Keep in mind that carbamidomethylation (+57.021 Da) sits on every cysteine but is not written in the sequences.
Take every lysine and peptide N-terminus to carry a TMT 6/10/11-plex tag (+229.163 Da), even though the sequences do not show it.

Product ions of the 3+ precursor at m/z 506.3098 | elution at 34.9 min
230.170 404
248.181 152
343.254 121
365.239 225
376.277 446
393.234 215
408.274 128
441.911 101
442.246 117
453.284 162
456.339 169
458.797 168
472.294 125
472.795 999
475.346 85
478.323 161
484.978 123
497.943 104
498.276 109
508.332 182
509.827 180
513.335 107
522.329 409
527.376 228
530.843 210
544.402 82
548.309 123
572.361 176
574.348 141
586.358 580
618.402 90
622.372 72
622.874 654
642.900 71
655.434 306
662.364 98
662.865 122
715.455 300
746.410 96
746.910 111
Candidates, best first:
1. LLAQM[Oxidation]PLEK [confident]
Elemental formula: C63[13C]8H123N13[15N]2O18S
Error: -1.6 ppm
Share of listed intensity explained: 26%
From protein: FRY microtubule binding protein (Fry, A0A096MKB4)
Protein positions: 2114-2122
Fragment annotation:
230.170 404 intact tag
248.181 152 n/a
343.254 121 b1+
365.239 225 n/a
376.277 446 y1+
393.234 215 n/a
408.274 128 n/a
441.911 101 n/a
442.246 117 n/a
453.284 162 n/a
456.339 169 b2+
458.797 168 n/a
472.294 125 n/a
472.795 999 n/a
475.346 85 n/a
478.323 161 n/a
484.978 123 precursor-CH4SO+++
497.943 104 n/a
498.276 109 n/a
508.332 182 n/a
509.827 180 n/a
513.335 107 n/a
522.329 409 n/a
527.376 228 b3+
530.843 210 n/a
544.402 82 n/a
548.309 123 n/a
572.361 176 n/a
574.348 141 n/a
586.358 580 n/a
618.402 90 y3+
622.372 72 n/a
622.874 654 n/a
642.900 71 n/a
655.434 306 b4+
662.364 98 n/a
662.865 122 n/a
715.455 300 y4+
746.410 96 n/a
746.910 111 n/a

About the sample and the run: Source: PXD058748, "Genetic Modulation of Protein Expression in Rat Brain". The sample was prepared from Rattus norvegicus. Sample conditions: material: whole brain. For digestion, trypsin was used. MS2 spectra: HCD, acquired on Orbitrap Fusion.